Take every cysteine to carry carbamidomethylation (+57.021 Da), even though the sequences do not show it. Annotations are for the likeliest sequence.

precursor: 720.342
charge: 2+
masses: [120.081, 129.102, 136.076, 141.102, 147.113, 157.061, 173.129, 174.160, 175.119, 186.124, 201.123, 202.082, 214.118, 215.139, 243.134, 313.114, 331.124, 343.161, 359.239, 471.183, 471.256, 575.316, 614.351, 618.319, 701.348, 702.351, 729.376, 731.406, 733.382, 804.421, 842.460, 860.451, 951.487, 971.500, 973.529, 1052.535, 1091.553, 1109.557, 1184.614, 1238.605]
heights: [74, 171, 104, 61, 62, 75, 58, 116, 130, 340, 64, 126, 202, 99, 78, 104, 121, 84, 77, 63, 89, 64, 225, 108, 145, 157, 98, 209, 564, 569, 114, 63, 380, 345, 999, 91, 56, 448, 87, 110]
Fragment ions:
120.081: F immonium
175.119: y1
202.082: b2
313.114: b3-H2O
331.124: b3
359.239: y3
471.183: b5-H2O
575.316: y5
733.382: y7
804.421: y8
951.487: y9
1052.535: y10
1091.553: y11-H2O
1109.557: y11
1238.605: y12
Assignment: NSEGTFAGTTDALR
Confidence: 99%
Modified residues: none | Formula: C59H94N18O24 | Bonds covered: 9 of 13 | Protein: Acid phosphatase (CPAR2_800810, G8BBL4) | Measured neutral mass: 1438.669 Da | Stretches of unproven order: N1-S2, G8-T9, T10-D11, A12-L13

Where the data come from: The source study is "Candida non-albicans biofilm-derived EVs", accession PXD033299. The sample was taken from Lodderomyces parapsilosis CDC317. Conditions of this sample: strain: CDC 317 (ATCC MYA-4646); material: biofilm-derived extracellular vesicles; medium: RPMI 1640; time: 48 h biofilm; setting: biofilm in roller bottles, 37 °C. The proteins were cleaved with trypsin. Instrument of acquisition: Q Exactive.